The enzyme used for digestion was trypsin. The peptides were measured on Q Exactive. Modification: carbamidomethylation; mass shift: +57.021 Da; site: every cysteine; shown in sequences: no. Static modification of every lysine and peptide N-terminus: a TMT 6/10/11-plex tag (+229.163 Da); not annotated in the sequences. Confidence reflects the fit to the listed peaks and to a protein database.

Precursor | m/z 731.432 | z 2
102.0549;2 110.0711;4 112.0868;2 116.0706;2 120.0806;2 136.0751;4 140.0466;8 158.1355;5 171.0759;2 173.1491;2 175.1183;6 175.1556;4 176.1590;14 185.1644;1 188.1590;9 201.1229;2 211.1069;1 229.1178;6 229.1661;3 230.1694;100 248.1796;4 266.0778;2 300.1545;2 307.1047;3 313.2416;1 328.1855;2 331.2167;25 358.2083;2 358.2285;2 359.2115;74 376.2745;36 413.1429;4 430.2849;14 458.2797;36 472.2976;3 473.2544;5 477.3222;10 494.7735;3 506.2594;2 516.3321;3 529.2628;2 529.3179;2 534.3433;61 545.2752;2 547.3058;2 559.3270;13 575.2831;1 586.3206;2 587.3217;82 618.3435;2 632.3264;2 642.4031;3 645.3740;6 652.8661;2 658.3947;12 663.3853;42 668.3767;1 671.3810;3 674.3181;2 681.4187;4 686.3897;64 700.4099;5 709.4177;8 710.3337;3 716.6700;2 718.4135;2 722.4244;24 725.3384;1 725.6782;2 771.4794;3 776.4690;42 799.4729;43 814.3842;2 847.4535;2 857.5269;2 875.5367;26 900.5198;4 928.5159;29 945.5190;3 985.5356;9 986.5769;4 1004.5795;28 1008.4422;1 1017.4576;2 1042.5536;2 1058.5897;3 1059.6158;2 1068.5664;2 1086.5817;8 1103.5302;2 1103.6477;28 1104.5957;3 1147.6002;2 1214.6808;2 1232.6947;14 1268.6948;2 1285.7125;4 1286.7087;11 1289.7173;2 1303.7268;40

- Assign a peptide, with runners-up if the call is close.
  #1 EVEVIEGTK [firm, 99%]

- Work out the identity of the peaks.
  102.0549 [immonium E]; 201.1229 [VE-CO internal]; 211.1069 [VE-H2O internal]; 229.1178 [VE internal]; 230.1694 [tag ion]; 300.1545 [IEG internal]; 328.1855 [VEV internal]; 331.2167 [a1]; 359.2115 [b1]; 376.2745 [y1]; 430.2849 [a2]; 458.2797 [b2]; 477.3222 [y2]; 516.3321 [y3-H2O]; 534.3433 [y3]; 559.3270 [a3]; 587.3217 [b3]; 645.3740 [y4-H2O]; 658.3947 [a4]; 663.3853 [y4]; 668.3767 [b4-H2O]; 686.3897 [b4]; 722.4244 [p-H2O++]; 771.4794 [a5]; 776.4690 [y5]; 799.4729 [b5]; 857.5269 [y6-H2O]; 875.5367 [y6]; 900.5198 [a6]; 928.5159 [b6]; 985.5356 [b7]; 986.5769 [y7-H2O]; 1004.5795 [y7]; 1058.5897 [a8]; 1068.5664 [b8-H2O]; 1086.5817 [b8]; 1103.6477 [y8]

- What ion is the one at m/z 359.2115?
  Peak at m/z 359.2115, assigned b1: the first residue (E), charge 1+.

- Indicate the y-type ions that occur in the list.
  y1, y2, y3, y4, y5, y6, y7 and y8.

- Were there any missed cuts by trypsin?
  None present.